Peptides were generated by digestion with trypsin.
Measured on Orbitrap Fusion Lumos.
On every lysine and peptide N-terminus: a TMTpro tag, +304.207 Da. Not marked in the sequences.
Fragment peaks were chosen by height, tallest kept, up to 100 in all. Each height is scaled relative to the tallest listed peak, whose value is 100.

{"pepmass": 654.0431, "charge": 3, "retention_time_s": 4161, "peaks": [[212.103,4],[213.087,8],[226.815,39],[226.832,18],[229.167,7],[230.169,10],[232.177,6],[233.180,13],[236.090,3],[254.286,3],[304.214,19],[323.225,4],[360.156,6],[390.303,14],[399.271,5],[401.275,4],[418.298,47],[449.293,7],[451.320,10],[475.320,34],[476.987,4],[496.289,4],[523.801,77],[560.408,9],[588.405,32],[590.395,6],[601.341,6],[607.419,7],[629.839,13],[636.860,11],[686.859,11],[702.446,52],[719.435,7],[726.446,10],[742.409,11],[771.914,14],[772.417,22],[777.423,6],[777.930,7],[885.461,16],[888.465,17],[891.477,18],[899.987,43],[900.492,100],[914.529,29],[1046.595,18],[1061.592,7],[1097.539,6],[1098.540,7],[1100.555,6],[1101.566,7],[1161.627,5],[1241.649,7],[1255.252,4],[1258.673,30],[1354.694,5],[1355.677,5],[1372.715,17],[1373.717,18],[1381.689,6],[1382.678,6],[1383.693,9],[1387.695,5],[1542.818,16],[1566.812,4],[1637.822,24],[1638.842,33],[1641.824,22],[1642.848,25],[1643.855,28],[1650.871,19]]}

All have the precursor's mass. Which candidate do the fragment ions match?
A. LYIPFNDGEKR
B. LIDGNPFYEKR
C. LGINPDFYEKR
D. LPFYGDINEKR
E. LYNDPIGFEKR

Option C, LGINPDFYEKR.

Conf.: 0.99
Fragment ions: 607.419: y2, 304.214: y2(2+), 1046.595: y5, 523.801: y5(2+), 1161.627: y6, 1258.673: y7, 629.839: y7(2+), 1372.715: y8, 686.859: y8(2+), 1542.818: y10, 771.914: y10(2+), 418.298: b1, 475.320: b2, 588.405: b3, 702.446: b4, 914.529: b6, 1061.592: b7, 590.395: y2-NH3, 719.435: y3-NH3, 1241.649: y7-NH3, 1354.694: y8-H2O, 390.303: a1, 560.408: a3, 212.103: int. NP, 213.087: int. PD, 360.156: int. PDF, 772.417: y10(2+) isotope, 1373.717: y8 isotope